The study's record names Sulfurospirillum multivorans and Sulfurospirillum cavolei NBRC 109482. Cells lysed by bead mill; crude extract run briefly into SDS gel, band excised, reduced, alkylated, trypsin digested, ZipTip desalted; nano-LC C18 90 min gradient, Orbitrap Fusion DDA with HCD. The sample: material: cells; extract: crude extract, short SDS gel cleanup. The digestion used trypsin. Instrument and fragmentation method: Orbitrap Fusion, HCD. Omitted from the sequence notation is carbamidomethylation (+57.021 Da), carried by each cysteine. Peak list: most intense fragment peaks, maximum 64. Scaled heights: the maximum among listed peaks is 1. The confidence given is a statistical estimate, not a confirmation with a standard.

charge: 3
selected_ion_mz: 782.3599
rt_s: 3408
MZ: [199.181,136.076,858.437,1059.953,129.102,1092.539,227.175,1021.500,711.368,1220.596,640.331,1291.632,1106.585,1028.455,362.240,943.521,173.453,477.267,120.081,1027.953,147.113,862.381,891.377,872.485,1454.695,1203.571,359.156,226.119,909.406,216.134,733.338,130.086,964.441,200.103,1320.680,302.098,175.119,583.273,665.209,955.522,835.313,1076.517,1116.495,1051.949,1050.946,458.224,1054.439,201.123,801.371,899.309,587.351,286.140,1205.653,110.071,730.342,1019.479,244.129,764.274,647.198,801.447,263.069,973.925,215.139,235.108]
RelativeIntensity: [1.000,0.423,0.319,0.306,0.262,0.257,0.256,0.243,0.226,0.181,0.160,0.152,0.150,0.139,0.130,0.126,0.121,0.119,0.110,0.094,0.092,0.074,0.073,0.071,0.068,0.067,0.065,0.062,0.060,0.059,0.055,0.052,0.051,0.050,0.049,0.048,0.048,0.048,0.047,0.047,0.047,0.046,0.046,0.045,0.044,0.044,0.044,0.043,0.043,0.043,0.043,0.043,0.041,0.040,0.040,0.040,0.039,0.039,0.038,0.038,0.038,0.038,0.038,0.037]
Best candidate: IIGDETDM(ox)YAQAYFAYDSKK 99%
Chemical formula: C105H153N23O36S
Mass error: +0.4 ppm
Intensity explained: 76%
Backbone bonds with an ion: 16 of 19
Stretches of unproven order: G3-D4, T6-D7, S18-K19
Ions assigned: 120.081 = imm(F) | 129.102 = y1-H2O | 130.086 = y1-NH3 | 136.076 = imm(Y) | 147.113 = y1 | 199.181 = a2 | 200.103 = int. AQ | 216.134 = int. SK | 227.175 = b2 | 235.108 = int. YA | 263.069 = int. DM(ox) | 286.140 = int. IGD | 302.098 = int. GDE | 362.240 = y3 | 477.267 = y4 | 640.331 = y5 | 711.368 = y6 | 801.371 = y13++ | 858.437 = y7 | 891.377 = b8 | 909.406 = y15++ | 973.925 = y16++ | 1021.500 = y8 | 1027.953 = y18-CH4SO++ | 1028.455 = y18-CH4SO++ isotope | 1050.946 = y18-H2O++ | 1054.439 = b9 | 1059.953 = y18++ | 1092.539 = y9 | 1116.495 = y19++ | 1203.571 = y10-NH3 | 1220.596 = y10 | 1291.632 = y11 | 1454.695 = y12